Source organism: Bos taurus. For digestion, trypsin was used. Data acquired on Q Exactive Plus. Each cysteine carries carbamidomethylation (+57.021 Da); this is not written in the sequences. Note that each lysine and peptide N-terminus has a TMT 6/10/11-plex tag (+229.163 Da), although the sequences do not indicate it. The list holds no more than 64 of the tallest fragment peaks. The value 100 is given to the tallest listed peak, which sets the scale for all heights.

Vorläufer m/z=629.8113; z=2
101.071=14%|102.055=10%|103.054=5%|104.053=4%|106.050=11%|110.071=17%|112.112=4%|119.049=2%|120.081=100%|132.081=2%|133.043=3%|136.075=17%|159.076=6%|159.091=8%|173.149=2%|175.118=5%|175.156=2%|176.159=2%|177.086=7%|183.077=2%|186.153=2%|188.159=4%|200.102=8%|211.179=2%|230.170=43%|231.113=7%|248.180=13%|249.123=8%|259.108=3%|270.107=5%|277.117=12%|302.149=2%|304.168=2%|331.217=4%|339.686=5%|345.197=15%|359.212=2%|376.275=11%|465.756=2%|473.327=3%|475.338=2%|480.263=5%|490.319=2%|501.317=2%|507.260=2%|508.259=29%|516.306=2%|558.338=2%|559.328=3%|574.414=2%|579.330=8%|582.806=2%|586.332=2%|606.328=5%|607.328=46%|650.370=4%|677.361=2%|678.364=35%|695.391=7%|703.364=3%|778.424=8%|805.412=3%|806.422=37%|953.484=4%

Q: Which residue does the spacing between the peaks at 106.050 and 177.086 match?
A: The distance between the peaks is 71.036, which fits the residue mass of alanine (A), 71.037.

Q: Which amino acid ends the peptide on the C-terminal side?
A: That is serine (S).

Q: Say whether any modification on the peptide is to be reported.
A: No, nothing to report.

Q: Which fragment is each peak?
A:
| m/z | ion |
|---|---|
| 106.05 | y1 |
| 177.09 | y2 |
| 345.20 | b1 |
| 508.26 | b2 |
| 607.33 | b3 |
| 678.36 | b4 |
| 806.42 | b5 |
| 953.48 | b6 |
| 159.08 | y2-H2O |
| 480.26 | a2 |
| 579.33 | a3 |
| 650.37 | a4 |
| 778.42 | a5 |
| 200.10 | int. AQ |
| 249.12 | int. FE-CO |
| 259.11 | int. FE-H2O |
| 277.12 | int. FE |
| 101.07 | imm. Q |
| 102.06 | imm. E |
| 120.08 | imm. F |
| 136.08 | imm. Y |
| 230.17 | cleaved tag |

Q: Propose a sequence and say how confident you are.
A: DYVAQFEAS (confidence 99%)

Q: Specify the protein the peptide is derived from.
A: Apolipoprotein A-I (APOA1, P15497), residues 51 to 59.

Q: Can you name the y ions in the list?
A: y1 and y2.